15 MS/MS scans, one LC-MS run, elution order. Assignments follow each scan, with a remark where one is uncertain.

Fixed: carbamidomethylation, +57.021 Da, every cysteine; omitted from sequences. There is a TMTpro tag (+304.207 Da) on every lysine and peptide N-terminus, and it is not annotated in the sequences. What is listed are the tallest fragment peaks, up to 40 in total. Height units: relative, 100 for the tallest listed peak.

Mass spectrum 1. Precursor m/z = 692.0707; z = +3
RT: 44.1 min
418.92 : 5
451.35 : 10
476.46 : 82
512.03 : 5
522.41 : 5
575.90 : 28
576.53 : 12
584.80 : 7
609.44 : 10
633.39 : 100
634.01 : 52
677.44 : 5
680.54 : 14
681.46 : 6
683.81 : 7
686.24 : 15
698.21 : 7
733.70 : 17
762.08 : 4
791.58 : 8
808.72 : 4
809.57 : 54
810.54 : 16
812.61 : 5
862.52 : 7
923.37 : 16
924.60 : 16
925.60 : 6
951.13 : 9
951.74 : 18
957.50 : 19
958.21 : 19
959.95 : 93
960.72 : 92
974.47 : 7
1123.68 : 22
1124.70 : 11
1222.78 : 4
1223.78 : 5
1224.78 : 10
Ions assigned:
451.35  y1 +K
609.44  y3 +GT
680.54  y4 +A
809.57  y5 +E
924.60  y6 +N[Deamidated]
1123.68  y8 +AQ
418.92  b2 2+ +KV
951.74  b3 +D
476.46  b3 2+
512.03  b4 2+ +A
575.90  b5 2+ +Q
633.39  b6 2+ +N[Deamidated]
698.21  b7 2+ +E
733.70  b8 2+ +A
762.08  b9 2+ +G
812.61  b10 2+ +T
791.58  y5-H2O
808.72  a2
686.24  precursor-H2O 3+
681.46  y4 isotope
810.54  y5 isotope
925.60  y6 isotope
1124.70  y8 isotope
Top hit: KVDAQN[Deamidated]EAGTK [very high, 98%]
Theoretical neutral mass: 2073.1888 Da | Share of listed intensity explained: 56% | Neutral mass: 2073.190 Da

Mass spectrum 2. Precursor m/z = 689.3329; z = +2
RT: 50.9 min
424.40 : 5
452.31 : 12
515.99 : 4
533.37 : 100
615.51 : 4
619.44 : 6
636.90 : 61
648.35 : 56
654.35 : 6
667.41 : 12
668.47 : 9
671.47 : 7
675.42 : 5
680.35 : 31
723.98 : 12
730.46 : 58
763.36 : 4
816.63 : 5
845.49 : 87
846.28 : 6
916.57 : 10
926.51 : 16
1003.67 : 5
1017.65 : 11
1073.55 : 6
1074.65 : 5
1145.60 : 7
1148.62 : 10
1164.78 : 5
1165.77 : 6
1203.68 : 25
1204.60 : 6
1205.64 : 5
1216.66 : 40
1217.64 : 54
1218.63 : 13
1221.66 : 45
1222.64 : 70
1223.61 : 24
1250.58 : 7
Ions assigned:
533.37  y5
648.35  y6 +D
763.36  y7 +D
926.51  y8 +Y
452.31  b1 +F
615.51  b2 +Y
730.46  b3 +D
845.49  b4 +D
916.57  b5 +A
1017.65  b6 +T
1203.68  b8 +GE
424.40  a1
680.35  precursor-H2O 2+
1204.60  b8 isotope
Top hit: FYDDATGER [very high, 99%]
Theoretical neutral mass: 1376.6533 Da | Share of listed intensity explained: 49% | Neutral mass: 1376.651 Da

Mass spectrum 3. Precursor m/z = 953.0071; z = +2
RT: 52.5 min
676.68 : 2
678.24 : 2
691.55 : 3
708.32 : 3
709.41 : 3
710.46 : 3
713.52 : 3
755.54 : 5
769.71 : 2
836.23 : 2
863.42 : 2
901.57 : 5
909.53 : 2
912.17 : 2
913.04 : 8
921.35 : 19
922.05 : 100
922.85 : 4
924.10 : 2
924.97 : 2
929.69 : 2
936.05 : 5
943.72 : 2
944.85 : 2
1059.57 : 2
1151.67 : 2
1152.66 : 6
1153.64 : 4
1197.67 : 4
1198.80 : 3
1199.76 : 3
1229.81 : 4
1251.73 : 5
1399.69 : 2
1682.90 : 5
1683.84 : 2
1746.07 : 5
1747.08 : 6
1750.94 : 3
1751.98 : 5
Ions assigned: no ion series assigned
Top hit: no reliable match
Neutral mass: 1904.000 Da

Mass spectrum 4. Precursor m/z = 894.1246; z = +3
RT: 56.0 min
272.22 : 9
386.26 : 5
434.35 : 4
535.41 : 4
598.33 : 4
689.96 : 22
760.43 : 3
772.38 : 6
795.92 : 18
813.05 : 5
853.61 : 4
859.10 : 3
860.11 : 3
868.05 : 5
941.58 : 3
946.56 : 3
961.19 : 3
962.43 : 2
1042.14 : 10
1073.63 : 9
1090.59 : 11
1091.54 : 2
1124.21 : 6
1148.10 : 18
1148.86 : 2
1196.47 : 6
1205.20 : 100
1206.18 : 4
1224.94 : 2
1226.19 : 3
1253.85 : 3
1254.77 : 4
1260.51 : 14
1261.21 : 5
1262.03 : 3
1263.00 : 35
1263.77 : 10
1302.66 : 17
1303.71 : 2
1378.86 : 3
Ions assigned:
272.22  y2 +PR
386.26  y3 +N
598.33  y5 +PN[Deamidated]
1090.59  y9
1302.66  y11 +PD
868.05  y12 2+ +K
961.19  y13 2+ +W
1073.63  y16 2+ +PGA
1124.21  y17 2+ +T
434.35  b1 +E
535.41  b2 +T
760.43  b5 +PGA
946.56  b6 +W
1378.86  b7 +K
689.96  b7 2+
795.92  b9 2+ +PD
860.11  b10 2+ +Q
941.58  b11 2+ +Y
1042.14  b13 2+ +SN
1148.10  b15 2+ +PN[Deamidated]
1205.20  b16 2+ +N
1253.85  b17 2+ +P
859.10  y12-H2O 2+
1091.54  y9 isotope
1303.71  y11 isotope
Top hit: ETPGAWKPDQYSNPN[Deamidated]NPR [high, 95%]
Theoretical neutral mass: 2679.3538 Da | Share of listed intensity explained: 72% | Neutral mass: 2679.352 Da

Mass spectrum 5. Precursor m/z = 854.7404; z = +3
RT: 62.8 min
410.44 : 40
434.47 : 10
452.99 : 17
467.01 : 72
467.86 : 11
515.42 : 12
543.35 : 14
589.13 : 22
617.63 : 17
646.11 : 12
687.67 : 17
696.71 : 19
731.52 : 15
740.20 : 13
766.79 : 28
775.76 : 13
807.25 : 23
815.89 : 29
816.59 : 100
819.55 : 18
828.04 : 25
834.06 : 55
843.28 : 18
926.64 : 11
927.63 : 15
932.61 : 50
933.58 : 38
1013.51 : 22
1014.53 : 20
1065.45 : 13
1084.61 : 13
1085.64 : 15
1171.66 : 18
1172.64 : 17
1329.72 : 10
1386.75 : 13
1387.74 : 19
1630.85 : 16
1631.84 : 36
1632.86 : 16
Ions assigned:
434.47  y4
926.64  y8
1013.51  y9 +S
1084.61  y10 +A
1171.66  y11 +S
1329.72  y13 +GT
1386.75  y14 +G
1630.85  y16 +PF
815.89  y16 2+
819.55  b4
410.44  b4 2+
932.61  b5 +L
467.01  b5 2+
589.13  b7 2+ +PF
617.63  b8 2+ +G
646.11  b9 2+ +G
696.71  b10 2+ +T
740.20  b11 2+ +S
775.76  b12 2+ +A
1065.45  b17 2+
687.67  b10-H2O 2+
515.42  a2 or b6 2+
933.58  b5 isotope
Top hit: THM[Oxidation]ELPFGGTSASDTFETGTR [very high, 98%]
Theoretical neutral mass: 2561.2029 Da | Share of listed intensity explained: 53% | Neutral mass: 2561.199 Da

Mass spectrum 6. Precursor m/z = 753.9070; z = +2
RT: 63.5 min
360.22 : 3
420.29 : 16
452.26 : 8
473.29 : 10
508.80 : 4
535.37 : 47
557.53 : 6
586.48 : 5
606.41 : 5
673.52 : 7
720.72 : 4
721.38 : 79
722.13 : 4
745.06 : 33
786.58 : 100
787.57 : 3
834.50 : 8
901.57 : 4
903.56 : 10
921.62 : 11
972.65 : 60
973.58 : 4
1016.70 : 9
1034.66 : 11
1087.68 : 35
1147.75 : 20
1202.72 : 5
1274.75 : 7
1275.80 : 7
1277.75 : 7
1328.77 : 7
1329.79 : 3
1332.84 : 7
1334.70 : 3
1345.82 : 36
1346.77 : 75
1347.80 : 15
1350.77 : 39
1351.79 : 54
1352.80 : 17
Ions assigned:
360.22  y3 +QGR
473.29  y4 +I
586.48  y5 +I
673.52  y6 +S
786.58  y7 +L
901.57  y8 +D
972.65  y9 +A
1087.68  y10 +D
420.29  b1 +D
535.37  b2 +D
606.41  b3 +A
721.38  b4 +D
834.50  b5 +L
921.62  b6 +S
1034.66  b7 +I
1147.75  b8 +I
1275.80  b9 +Q
1332.84  b10 +G
903.56  b6-H2O
1016.70  b7-H2O
745.06  precursor-H2O 2+
787.57  y7 isotope
973.58  y9 isotope
Top hit: DDADLSIIQGR [very high, 99%]
Theoretical neutral mass: 1505.8010 Da | Share of listed intensity explained: 63% | Neutral mass: 1505.799 Da

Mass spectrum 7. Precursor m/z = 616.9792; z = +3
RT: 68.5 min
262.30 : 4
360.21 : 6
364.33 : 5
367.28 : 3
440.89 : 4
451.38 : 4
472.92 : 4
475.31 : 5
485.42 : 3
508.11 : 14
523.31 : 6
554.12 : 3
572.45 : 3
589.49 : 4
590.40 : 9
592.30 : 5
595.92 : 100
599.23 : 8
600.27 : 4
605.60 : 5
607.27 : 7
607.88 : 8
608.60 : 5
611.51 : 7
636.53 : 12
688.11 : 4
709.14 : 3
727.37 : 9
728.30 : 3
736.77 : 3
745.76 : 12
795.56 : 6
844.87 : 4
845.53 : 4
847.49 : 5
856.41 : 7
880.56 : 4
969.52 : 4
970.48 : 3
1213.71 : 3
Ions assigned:
360.21  y3 +ANR
475.31  y4 +D
590.40  y5 +D
727.37  y6 +H
364.33  y6 2+
856.41  y7 +E
969.52  y8 +L
485.42  y8 2+
1213.71  y10 +PF
607.27  y10 2+
523.31  b2 +AM[Oxidation]
636.53  b3 +I
880.56  b5 +PF
688.11  b9 2+
745.76  b10 2+ +D
728.30  y6 isotope
970.48  y8 isotope
Top hit: AM[Oxidation]IPFLEHDDANR [very high, 99%]
Theoretical neutral mass: 1847.9161 Da | Share of listed intensity explained: 33% | Neutral mass: 1847.916 Da

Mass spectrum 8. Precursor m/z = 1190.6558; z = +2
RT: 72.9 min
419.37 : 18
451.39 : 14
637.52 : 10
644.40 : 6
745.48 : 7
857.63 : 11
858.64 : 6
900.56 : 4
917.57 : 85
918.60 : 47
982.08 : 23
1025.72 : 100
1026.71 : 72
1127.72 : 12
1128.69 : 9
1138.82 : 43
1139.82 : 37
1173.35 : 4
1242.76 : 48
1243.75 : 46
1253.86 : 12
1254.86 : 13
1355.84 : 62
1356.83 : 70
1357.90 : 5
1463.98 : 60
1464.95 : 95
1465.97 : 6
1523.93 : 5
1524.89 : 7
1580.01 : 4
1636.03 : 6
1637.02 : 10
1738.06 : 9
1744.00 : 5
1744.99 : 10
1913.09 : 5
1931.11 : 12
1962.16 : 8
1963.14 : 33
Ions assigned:
451.39  y1 +K
637.52  y3 +SV
857.63  y5 +GY
1025.72  y7 +PA
1138.82  y8 +I
1253.86  y9 +N[Deamidated]
1463.98  y11 +PI
1636.03  y13 +GD
1962.16  y16 +PQT
419.37  b1 +N
644.40  b3 +PQ
745.48  b4 +T
917.57  b6 +GD
1127.72  b8 +PI
1242.76  b9 +N[Deamidated]
1355.84  b10 +I
1523.93  b12 +PA
1744.00  b14 +GY
900.56  b6-NH3
1913.09  b16-NH3
858.64  y5 isotope
918.60  b6 isotope
1026.71  y7 isotope
1128.69  b8 isotope
1139.82  y8 isotope
1243.75  b9 isotope
Top hit: NPQTGDPIN[Deamidated]IPAGYSVK [very high, 98%]
Theoretical neutral mass: 2379.2931 Da | Share of listed intensity explained: 71% | Neutral mass: 2379.297 Da

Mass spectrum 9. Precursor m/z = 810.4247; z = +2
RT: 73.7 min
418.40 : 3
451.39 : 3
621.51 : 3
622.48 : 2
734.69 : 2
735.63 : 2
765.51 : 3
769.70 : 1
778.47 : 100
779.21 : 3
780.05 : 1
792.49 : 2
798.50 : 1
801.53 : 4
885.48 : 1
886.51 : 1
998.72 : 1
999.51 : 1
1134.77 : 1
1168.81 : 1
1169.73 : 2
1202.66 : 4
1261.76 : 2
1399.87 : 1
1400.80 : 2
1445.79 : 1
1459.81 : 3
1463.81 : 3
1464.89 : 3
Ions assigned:
1202.66  y9
418.40  b1 +L
1261.76  b7
1445.79  b9 +LA
801.53  precursor-H2O 2+
Top hit: LQM[Oxidation]EYFELAR [moderate, 65%]
Neutral mass: 1618.835 Da

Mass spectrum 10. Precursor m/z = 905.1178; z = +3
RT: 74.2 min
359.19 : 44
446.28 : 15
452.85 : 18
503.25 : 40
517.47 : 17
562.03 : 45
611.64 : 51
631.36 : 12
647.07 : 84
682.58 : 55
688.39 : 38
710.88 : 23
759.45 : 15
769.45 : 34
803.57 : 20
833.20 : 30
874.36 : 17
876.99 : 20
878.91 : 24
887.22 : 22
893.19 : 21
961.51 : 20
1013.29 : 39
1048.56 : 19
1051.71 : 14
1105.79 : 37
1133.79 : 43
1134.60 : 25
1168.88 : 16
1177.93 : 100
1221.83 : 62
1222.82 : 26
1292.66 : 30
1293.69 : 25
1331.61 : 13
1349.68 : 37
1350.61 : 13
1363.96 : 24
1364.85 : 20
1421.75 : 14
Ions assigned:
359.19  y3 +PSR
446.28  y4 +S
503.25  y5 +G
631.36  y6 +Q
688.39  y7 +G
759.45  y8 +A
874.36  y9 +D
961.51  y10 +S
1048.56  y11 +S
1292.66  y13 +N[Deamidated]E
647.07  y13 2+
1349.68  y14 +G
803.57  b6
452.85  b7 2+ +T
1051.71  b8 +F
562.03  b9 2+ +A
1221.83  b10 +V
611.64  b10 2+
1363.96  b12 +AA
682.58  b12 2+
833.20  b15 2+ +GN[Deamidated]E
1013.29  b19 2+
1105.79  b21 2+ +GQ
1177.93  b23 2+ +GS
1331.61  y14-H2O
710.88  y15 2+ or b13 2+
1168.88  b23-H2O 2+ or y25 2+
1222.82  b10 isotope
1293.69  y13 isotope
1350.61  y14 isotope
1364.85  b12 isotope
Top hit: AIASGVTFAVAAGN[Deamidated]ESSDAGQGSPSR isolated at M+1 [high, 90%]
Theoretical neutral mass: 2711.3323 Da | Share of listed intensity explained: 82% | Neutral mass: 2712.332 Da (M+1 peak)

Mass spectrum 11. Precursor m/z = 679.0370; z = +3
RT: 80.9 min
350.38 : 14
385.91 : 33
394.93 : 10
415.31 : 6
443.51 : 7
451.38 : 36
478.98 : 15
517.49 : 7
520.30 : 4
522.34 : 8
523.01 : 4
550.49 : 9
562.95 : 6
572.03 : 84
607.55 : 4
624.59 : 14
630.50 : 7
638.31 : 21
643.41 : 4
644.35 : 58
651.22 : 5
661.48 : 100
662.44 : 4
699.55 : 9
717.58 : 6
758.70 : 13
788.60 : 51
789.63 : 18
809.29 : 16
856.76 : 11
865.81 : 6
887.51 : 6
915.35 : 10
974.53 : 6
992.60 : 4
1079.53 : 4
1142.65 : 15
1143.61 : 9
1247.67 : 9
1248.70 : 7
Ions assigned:
520.30  y5
992.60  y9
1079.53  y10 +S
1247.67  y12 +PA
517.49  b2 +VL
630.50  b3 +I
717.58  b4 +S
788.60  b5 +A
394.93  b5 2+
478.98  b7 2+ +PA
522.34  b8 2+ +S
644.35  b10 2+ +DE
758.70  b12 2+ +DI
809.29  b13 2+ +T
865.81  b14 2+ +I
915.35  b15 2+ +V
974.53  y9-H2O
699.55  b4-H2O
856.76  b14-H2O 2+
789.63  b5 isotope
1248.70  y12 isotope
Top hit: VLISAPASDEDITIVMG [high, 90%]
Theoretical neutral mass: 2034.0879 Da | Share of listed intensity explained: 42% | Neutral mass: 2034.089 Da

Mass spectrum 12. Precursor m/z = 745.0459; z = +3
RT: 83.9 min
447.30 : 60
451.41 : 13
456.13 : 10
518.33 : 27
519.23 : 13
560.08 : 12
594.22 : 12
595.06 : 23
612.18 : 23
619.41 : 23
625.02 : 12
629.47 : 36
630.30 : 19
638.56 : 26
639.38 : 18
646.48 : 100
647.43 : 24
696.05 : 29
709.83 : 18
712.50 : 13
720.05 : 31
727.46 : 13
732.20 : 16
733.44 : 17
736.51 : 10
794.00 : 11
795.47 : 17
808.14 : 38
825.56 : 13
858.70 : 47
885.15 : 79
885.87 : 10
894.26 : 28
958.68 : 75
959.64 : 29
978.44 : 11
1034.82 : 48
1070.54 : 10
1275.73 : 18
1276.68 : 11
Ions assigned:
447.30  y4
518.33  y5 +A
619.41  y6 +T
958.68  y9 +PEI
646.48  b3 +DLI
595.06  b9 2+
1275.73  b10 +S
638.56  b10 2+
808.14  b13 2+ +PEI
858.70  b14 2+ +T
894.26  b15 2+ +A
1034.82  b18 2+ +PAI
629.47  b10-H2O 2+
885.15  b15-H2O 2+
647.43  b3 isotope
959.64  y9 isotope
1276.68  b10 isotope
Top hit: DLIPGGEDSSPEITAPAIM[Oxidation] [high, 90%]
Theoretical neutral mass: 2232.1156 Da | Share of listed intensity explained: 66% | Neutral mass: 2232.116 Da

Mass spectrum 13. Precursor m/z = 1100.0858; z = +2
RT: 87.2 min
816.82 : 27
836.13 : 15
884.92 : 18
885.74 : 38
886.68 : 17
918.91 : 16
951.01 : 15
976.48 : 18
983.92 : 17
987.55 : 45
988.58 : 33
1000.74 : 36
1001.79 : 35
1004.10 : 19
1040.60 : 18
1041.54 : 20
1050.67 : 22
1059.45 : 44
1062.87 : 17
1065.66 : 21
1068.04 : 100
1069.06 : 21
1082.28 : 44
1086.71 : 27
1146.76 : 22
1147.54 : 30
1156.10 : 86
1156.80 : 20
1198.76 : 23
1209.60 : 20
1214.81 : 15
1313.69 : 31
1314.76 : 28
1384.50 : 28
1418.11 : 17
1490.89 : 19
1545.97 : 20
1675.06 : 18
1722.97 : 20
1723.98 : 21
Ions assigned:
885.74  y9
1000.74  y10 +D
1214.81  y12 +VD
1198.76  b8
1313.69  b9 +D
1065.66  b7-H2O
1722.97  b13-NH3
886.68  y9 isotope
1314.76  b9 isotope
1723.98  b13-NH3 isotope
Top hit: GYEQTTVDDIVTLAGVGR isolated at M+1 [low, 55%]
Neutral mass: 2198.157 Da (M+1 peak)

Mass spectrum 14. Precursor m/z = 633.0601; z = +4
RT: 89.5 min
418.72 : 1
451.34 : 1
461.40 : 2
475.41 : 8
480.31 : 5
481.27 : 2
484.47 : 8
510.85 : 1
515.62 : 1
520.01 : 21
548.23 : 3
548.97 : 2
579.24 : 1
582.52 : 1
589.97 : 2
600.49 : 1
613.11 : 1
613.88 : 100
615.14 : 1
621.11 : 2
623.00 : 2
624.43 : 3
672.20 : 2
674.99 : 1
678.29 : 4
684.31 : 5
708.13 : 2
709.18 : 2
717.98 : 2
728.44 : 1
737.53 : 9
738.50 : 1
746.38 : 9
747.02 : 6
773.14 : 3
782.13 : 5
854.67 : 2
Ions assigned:
480.31  y4
737.53  y7 +GTV
461.40  y9 2+ +PS
746.38  y15 2+
782.13  y16 2+ +A
484.47  b5 2+
520.01  b6 2+ +A
623.00  y12-H2O 2+
773.14  y16-H2O 2+
481.27  y4 isotope
738.50  y7 isotope
Top hit: WFESLAGN[Deamidated]GPEDPSGTVASFR [moderate, 70%]
Neutral mass: 2528.211 Da

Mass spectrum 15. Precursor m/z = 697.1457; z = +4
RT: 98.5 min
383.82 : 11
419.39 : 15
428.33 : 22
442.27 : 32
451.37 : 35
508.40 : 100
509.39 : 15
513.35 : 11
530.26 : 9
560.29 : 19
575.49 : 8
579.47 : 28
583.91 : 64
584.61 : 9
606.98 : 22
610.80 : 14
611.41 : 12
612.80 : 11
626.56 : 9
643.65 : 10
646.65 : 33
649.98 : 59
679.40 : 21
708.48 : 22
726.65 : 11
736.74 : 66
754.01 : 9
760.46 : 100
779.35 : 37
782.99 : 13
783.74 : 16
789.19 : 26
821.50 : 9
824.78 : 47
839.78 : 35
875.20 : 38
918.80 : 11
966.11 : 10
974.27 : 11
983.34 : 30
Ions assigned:
451.37  y1 +K
508.40  y2 +G
579.47  y3 +A
708.48  y4 +E
821.50  y5 +I
611.41  y9 2+
824.78  y13 2+
966.11  y16 2+ +PAD
442.27  b1 +H
428.33  b6 2+
626.56  b10 2+
726.65  b12 2+ +EA
782.99  b13 2+ +L
839.78  b14 2+ +L
875.20  b15 2+ +A
918.80  b16 2+ +S
983.34  b17 2+ +E
974.27  b17-H2O 2+
513.35  a2
509.39  y2 isotope
Top hit: HVAATAPADIEALLASEIEAGK [very high, 99%]
Theoretical neutral mass: 2784.5519 Da | Share of listed intensity explained: 47% | Neutral mass: 2784.554 Da

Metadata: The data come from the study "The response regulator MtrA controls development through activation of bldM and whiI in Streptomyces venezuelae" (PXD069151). The sample is from Streptomyces venezuelae. Sample conditions: strain: NRRL B-65442; material: mycelium from agar colonies; time: 5 days; mixed channels: wild type and mtrA deletion, each on MYM agar and R2YE agar; genome: NZ_CP018074.1. Proteins were cut into peptides with trypsin. Spectra were acquired by CID fragmentation; the instrument was Orbitrap Eclipse. Fragments were measured at unit resolution, so match them within 0.5 m/z.